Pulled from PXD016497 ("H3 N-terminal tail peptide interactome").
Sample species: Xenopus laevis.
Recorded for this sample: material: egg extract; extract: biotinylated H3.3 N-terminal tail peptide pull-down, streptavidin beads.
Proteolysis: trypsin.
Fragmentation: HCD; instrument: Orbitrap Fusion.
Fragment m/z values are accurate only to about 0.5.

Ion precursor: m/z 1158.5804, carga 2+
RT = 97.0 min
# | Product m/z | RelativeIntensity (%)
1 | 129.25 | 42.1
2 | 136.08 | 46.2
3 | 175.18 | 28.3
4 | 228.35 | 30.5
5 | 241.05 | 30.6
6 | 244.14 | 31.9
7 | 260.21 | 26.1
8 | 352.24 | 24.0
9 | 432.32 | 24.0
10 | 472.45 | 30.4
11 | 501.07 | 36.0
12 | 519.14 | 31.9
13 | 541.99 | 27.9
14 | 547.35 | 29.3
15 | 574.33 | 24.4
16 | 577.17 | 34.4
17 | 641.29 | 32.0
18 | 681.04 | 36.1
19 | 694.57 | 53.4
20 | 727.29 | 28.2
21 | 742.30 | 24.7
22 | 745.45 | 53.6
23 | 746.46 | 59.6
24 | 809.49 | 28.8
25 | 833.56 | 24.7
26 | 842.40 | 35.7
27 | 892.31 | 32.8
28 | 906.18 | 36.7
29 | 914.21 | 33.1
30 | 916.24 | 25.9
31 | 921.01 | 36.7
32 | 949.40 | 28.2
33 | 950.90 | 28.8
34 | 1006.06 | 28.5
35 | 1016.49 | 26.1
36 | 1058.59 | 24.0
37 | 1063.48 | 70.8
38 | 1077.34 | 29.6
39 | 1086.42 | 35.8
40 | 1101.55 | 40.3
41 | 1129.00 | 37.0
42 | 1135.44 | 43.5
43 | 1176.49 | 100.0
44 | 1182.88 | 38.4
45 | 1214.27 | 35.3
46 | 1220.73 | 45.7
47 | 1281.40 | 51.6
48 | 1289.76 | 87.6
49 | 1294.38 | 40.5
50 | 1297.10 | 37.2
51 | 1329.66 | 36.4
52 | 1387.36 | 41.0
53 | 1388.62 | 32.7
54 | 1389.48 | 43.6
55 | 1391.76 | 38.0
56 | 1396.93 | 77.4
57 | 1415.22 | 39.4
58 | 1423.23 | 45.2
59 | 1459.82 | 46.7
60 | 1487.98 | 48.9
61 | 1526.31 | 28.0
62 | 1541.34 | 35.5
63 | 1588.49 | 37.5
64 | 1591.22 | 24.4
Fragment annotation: 175.18: y1, 432.32: y4, 519.14: y5, 745.45: y7, 892.31: y8, 949.40: y9, 1063.48: y10, 1176.49: y11, 1289.76: y12, 1388.62: y13, 1459.82: y14, 727.29: y7-H2O, 1006.06: y18-H2O++, 547.35: b5-H2O, 260.21: a3, 136.08: Imm-Y
Matches:
- TSVYNYEAVILNGFPESGLSR - 99%
Explained intensity: 28%; Backbone bonds with an ion: 11 of 20; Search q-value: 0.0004; Stretches of unproven order: T1-E7, P15-E16, G18-S20